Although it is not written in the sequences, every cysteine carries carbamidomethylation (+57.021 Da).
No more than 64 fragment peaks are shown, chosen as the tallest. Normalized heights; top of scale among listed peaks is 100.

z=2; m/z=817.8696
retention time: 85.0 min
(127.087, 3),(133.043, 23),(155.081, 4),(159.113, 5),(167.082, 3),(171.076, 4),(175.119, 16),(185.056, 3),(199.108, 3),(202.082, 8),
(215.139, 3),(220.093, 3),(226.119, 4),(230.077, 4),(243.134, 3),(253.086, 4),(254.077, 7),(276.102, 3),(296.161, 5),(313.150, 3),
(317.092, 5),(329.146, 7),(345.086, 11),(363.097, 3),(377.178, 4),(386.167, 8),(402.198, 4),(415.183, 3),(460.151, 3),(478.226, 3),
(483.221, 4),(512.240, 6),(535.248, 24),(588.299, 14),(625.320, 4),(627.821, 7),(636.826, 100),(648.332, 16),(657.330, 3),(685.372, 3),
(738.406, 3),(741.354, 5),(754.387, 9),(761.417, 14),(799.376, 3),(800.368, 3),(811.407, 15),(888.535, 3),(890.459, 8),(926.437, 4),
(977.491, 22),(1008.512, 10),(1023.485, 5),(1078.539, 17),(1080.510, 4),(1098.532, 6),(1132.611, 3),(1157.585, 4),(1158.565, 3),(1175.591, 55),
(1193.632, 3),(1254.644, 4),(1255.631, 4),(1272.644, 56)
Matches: {"N[+0.9840]SCPPTSELLGTSDR": 0.98}
Formula: C65H107N19O28S
Mass error: -0.4 ppm
Intensity explained: 71%
Bond coverage: 11 of 14
From protein: Glutathione peroxidase 3 (GPX3, P22352)
Protein positions: 154-168
Taxon: Homo sapiens
Observed mass: 1633.725 Da
Interpreted peaks:
- C(cam) immonium, 133.043
- y1, 175.119
- b2-H2O, 185.056
- internal PT, 199.108
- internal EL-CO, 215.139
- internal EL, 243.134
- internal PPT, 296.161
- b3-H2O, 345.086
- b3, 363.097
- y3, 377.178
- internal PTSE, 415.183
- b4, 460.151
- y4, 478.226
- y5, 535.248
- y11 2+, 588.299
- internal PPTSEL, 625.320
- y12-H2O 2+, 627.821
- y12 2+, 636.826
- y6, 648.332
- y7, 761.417
- y8, 890.459
- y9, 977.491
- y10, 1078.539
- y11-H2O, 1157.585
- y11-NH3, 1158.565
- y11, 1175.591
- y12-H2O, 1254.644
- y12, 1272.644

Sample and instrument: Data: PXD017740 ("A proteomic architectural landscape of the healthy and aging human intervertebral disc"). Species of origin: Homo sapiens. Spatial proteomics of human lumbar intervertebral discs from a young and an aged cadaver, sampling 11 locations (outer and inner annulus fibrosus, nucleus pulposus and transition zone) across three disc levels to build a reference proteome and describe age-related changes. Experimental condition: material: intervertebral disc; extract: 4M guanidine hydrochloride extract, tryptic peptides; fraction: high pH reversed-phase fraction 2. The digesting enzyme was trypsin. Instrument = Orbitrap Fusion Lumos; fragmentation = HCD.